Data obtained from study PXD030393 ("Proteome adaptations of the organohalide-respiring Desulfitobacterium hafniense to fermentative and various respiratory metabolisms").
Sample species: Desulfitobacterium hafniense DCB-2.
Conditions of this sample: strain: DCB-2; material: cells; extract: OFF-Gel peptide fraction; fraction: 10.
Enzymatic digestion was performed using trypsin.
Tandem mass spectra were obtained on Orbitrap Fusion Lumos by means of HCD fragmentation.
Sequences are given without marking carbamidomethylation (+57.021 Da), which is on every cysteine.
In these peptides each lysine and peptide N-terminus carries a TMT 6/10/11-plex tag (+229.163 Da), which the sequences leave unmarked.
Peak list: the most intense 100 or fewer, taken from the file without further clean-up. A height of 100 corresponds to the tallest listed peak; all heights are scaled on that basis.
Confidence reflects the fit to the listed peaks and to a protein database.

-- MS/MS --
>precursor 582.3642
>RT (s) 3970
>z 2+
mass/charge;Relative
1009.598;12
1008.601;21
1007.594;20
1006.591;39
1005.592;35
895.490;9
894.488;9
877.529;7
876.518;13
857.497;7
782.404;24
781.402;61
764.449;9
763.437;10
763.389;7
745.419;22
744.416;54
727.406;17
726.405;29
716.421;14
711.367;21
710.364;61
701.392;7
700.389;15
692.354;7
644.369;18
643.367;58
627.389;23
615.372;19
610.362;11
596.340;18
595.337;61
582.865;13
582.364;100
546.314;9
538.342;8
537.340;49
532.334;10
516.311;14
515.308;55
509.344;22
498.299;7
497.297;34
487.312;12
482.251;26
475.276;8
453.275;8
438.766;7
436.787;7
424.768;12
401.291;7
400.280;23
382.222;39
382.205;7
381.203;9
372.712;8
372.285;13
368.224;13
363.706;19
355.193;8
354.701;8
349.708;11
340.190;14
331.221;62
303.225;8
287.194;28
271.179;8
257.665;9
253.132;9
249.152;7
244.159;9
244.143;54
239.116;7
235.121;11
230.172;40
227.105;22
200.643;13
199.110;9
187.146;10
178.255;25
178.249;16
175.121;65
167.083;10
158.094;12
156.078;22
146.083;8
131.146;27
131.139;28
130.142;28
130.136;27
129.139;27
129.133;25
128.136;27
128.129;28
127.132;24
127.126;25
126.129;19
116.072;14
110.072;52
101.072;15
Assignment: GLHPEIIR
Confidence in the match: high, 99%
Elemental formula: C50[13C]4H91N14[15N]O13 | Monoisotopic mass: 1162.7025 Da | Matched intensity: 40% | Bonds covered: 6 of 7 | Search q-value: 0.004 | From protein: Ribonuclease Y (rny, Q24W62) | Protein positions: 318-325 | Cleavage: one end was not made by the enzyme
Fragment assignments: 110.072 (imm(H)) | 126.129 (reporter) | 127.126 (reporter) | 127.132 (reporter) | 128.129 (reporter) | 128.136 (reporter) | 129.133 (reporter) | 129.139 (reporter) | 130.136 (reporter) | 130.142 (reporter) | 131.139 (reporter) | 131.146 (reporter) | 158.094 (y1-NH3) | 175.121 (y1) | 230.172 (whole tag) | 271.179 (y2-NH3) | 287.194 (b1) | 340.190 (int(PEI)) | 372.285 (a2) | 382.222 (b5++) | 400.280 (b2) | 401.291 (y3) | 438.766 (b6++) | 453.275 (int(PEII)) | 509.344 (a3) | 537.340 (b3) | 538.342 (b3 M+1) | 582.364 (precursor++) | 582.865 (precursor++ M+1) | 610.362 (y5-NH3) | 627.389 (y5) | 763.437 (b5) | 876.518 (b6) | 877.529 (b6 M+1)